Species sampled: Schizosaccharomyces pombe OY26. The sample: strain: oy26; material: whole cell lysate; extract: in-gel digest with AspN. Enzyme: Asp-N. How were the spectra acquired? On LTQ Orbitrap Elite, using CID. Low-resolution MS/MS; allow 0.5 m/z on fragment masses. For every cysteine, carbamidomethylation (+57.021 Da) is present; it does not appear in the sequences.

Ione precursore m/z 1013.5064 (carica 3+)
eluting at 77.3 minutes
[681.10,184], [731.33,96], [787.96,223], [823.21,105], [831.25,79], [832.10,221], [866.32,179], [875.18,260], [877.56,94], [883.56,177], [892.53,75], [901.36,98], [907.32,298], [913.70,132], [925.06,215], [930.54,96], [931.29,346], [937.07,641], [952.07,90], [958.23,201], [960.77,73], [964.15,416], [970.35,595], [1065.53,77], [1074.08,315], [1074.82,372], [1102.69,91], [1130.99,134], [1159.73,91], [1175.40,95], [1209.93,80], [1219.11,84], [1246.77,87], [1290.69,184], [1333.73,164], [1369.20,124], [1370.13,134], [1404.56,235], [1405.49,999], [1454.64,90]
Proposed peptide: DSVAQKYAARNGVTLSSPTAEGGSSSGSAAVI
Assignment confidence: 0.90
Competing matches: none
Intensity explained: 34% | Bond coverage: 9 of 31 | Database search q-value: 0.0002 | Protein's organism: Schizosaccharomyces pombe
Peak annotations: 892.53 y11; 1290.69 y15; 681.10 b13²⁺; 731.33 b14²⁺; 787.96 b15²⁺; 875.18 b17²⁺; 1074.08 b21²⁺; 1102.69 b22²⁺; 1130.99 b23²⁺; 1404.56 b30²⁺; 937.07 b30³⁺; 1454.64 b31²⁺; 1333.73 y28²⁺ or b28²⁺; 1369.20 y29²⁺ or b29²⁺